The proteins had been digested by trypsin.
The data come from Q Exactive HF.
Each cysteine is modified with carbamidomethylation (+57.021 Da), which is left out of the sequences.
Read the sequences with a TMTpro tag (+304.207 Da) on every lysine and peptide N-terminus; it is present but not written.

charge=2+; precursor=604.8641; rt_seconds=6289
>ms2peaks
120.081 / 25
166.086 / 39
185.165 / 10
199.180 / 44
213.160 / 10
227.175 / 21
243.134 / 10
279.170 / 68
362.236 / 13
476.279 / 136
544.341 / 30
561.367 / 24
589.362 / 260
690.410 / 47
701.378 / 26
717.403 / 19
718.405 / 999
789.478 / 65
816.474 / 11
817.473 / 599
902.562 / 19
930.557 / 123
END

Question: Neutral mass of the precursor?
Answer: That works out to 1207.714 Da: (m/z − 1.00728) × 2.

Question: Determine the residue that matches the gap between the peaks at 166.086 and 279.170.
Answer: The interval measures 113.084 and matches leucine or isoleucine (L/I), residue mass 113.084.

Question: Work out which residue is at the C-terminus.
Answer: Residue: phenylalanine (F).

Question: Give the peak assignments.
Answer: y1 at 166.09; y2 at 279.17; b1 at 362.24; b2 at 476.28; b3 at 589.36; b4 at 718.41; b5 at 817.47; b6 at 930.56; b4-17 at 701.38; a3 at 561.37; a4 at 690.41; a5 at 789.48; a6 at 902.56; int. VL-28 at 185.17; int. LL-28 at 199.18; int. VL at 213.16; int. LL at 227.18; int. LE at 243.13; imm(F) at 120.08

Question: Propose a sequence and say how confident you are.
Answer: GNLEVLLF
Estimated probability: 99%

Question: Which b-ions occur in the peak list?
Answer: b1, b2, b3, b4, b5 and b6.

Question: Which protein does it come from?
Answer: Spectrin beta chain, non-erythrocytic 2 (Sptbn2, Q9QWN8), residues 363 to 370 (not unique: other genes encoding it, 4).